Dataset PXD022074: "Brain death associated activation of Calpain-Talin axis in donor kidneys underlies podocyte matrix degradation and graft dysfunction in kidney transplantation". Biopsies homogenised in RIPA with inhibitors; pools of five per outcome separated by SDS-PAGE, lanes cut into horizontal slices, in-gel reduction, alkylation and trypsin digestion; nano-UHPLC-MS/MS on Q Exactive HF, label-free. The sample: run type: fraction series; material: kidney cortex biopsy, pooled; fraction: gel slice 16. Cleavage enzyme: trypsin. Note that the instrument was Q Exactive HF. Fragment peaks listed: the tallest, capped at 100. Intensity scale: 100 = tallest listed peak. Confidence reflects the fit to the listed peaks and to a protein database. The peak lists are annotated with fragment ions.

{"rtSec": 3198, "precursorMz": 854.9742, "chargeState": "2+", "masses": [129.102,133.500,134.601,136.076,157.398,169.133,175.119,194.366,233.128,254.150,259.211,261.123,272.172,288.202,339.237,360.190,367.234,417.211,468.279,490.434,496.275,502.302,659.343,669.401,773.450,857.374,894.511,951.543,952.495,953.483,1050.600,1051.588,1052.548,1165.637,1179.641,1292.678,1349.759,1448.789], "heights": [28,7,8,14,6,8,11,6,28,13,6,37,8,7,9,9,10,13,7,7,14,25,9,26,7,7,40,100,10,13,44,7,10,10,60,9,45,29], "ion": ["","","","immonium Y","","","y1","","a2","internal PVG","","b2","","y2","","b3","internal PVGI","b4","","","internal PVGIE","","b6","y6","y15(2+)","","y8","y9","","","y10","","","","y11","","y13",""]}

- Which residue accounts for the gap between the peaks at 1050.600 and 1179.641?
  The separation is 129.041, consistent with glutamate (E) at residue mass 129.043.

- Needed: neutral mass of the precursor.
  Using (m/z − 1.00728) × 2, the mass is 1707.934 Da.

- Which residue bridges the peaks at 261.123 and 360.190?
  The gap is 99.067, which matches valine (V), residue mass 99.068.

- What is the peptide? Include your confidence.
  YPVGIEVGPQPQGVLR
Match confidence: confident, 99%

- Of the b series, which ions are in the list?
  b2, b3, b4 and b6.

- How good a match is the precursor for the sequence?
  The m/z calculates to 854.9727, so the error is +1.8 ppm.